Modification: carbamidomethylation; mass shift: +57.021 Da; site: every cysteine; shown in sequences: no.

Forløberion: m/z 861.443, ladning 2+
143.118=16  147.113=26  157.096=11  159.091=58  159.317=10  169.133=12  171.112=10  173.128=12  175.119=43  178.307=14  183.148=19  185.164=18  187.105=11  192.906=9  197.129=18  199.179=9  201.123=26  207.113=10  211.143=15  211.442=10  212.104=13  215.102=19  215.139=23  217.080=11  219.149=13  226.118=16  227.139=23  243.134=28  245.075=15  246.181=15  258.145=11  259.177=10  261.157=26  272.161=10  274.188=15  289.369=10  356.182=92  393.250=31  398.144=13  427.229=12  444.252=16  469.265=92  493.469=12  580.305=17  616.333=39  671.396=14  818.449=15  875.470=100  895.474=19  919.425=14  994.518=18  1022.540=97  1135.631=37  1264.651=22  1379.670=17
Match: AVTADELFGFINPATR, 0.90
Formula: C78H120N20O24
Calculated mass: 1720.8784 Da
Bond coverage: 11 of 15
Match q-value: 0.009
Assignments: 143.118 is a2, 171.112 is b2, 175.119 is y1, 272.161 is b3, 427.229 is y4-NH3, 444.252 is y4, 671.396 is y6, 818.449 is y7, 875.470 is y8, 1022.540 is y9, 1135.631 is y10, 1264.651 is y11, 1379.670 is y12

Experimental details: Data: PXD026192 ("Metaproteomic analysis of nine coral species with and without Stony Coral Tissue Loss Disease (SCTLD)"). Experimental condition: organism: Meandrina meandrites; material: coral nubbin (tissue with skeleton). Protein cleavage by trypsin. The instrument was Orbitrap Fusion Lumos.